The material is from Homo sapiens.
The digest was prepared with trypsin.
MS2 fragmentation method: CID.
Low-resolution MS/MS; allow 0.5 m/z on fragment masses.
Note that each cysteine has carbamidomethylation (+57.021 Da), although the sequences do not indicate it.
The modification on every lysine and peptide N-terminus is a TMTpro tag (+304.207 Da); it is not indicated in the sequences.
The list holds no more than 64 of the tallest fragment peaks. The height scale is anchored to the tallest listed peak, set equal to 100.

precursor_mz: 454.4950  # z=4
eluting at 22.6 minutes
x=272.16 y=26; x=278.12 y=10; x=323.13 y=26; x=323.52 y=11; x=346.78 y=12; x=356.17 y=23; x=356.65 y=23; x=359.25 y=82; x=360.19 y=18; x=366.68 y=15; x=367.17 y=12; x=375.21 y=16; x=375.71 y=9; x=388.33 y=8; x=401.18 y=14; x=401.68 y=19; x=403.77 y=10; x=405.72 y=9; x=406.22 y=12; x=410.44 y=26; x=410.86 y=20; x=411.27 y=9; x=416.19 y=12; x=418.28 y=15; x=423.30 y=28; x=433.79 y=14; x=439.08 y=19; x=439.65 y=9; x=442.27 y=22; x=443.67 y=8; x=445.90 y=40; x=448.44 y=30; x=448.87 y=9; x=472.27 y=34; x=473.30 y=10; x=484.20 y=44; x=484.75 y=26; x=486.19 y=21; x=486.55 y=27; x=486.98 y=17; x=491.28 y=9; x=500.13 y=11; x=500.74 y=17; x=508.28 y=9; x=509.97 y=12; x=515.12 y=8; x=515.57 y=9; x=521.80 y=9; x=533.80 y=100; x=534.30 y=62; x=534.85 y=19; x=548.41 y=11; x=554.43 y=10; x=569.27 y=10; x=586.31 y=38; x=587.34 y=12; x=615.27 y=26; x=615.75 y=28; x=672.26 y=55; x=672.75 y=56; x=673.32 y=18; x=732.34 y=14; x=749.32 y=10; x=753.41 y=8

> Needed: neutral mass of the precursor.
Taking the proton mass 1.00728 off the m/z and then multiplying by 4 gives 1813.951 Da.

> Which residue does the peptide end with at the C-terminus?
Arginine, written R.

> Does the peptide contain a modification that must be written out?
The answer is no.

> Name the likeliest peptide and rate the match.
HPGHYAVYNLSPR (prob. 99%)

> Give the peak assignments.
y2 +PR: 272.16
y3 +S: 359.25
y4 +L: 472.27
y5 +N: 586.31
y6 +Y: 749.32
y6 2+: 375.21
b1 +H: 442.27
b6 2+: 484.20
b7 2+ +V: 533.80
b8 2+ +Y: 615.27
b9 2+ +N: 672.75
y5-NH3: 569.27
b5 2+ or b9 3+: 448.87
y3 iso1: 360.19
y4 iso1: 473.30
y5 iso1: 587.34

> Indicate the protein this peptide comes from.
Cyclin-G-associated kinase (GAK, O14976), residues 446 to 458.

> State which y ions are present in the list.
y2, y3, y4, y5 and y6.